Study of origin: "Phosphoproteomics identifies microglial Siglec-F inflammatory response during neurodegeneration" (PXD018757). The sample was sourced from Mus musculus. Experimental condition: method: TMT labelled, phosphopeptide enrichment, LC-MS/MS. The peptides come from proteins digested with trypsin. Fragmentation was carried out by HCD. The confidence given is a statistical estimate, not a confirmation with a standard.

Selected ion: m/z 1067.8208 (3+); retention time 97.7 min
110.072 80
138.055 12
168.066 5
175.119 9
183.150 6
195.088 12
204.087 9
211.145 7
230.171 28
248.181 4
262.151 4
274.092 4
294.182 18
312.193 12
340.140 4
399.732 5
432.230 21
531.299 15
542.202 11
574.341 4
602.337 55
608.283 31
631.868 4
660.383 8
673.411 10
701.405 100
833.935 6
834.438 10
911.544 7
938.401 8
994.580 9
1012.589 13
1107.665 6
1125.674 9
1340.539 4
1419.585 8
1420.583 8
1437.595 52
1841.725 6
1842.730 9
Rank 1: [TMT6plex]-SDVAVPLTLHGYS[Phospho]DPGSEESGADC[Carbamidomethyl]SVSR [0.98]
Mass error: +7.3 ppm
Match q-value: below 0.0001
From protein: MAP6 domain-containing protein 1 (Map6d1, Q14BB9)
Location: 22-49
Protein's organism: Mus musculus
Peaks accounted for:
110.072: Imm-H
175.119: y(1)+
183.150: internal-PL-CO
195.088: internal-HG
211.145: internal-PL
230.171: cleaved tag
262.151: y(2)+
294.182: internal-PLT-H2O
312.193: internal-PLT
432.230: b(2)+
531.299: b(3)+
574.341: a(4)+
602.337: b(4)+
608.283: y(5)+
631.868: b(10)++
660.383: b(11)++
673.411: a(5)+
701.405: b(5)+
833.935: b(14)-H3PO4++
834.438: b(14)-H3PO4++ isotope
911.544: b(7)+
938.401: y(9)+
994.580: b(8)-H2O+
1012.589: b(8)+
1107.665: b(9)-H2O+
1125.674: b(9)+
1340.539: y(13)+
1419.585: y(14)-H2O+
1420.583: y(14)-H2O+ isotope
1437.595: y(14)+
1841.725: y(18)-H3PO4+
1842.730: y(18)-H3PO4+ isotope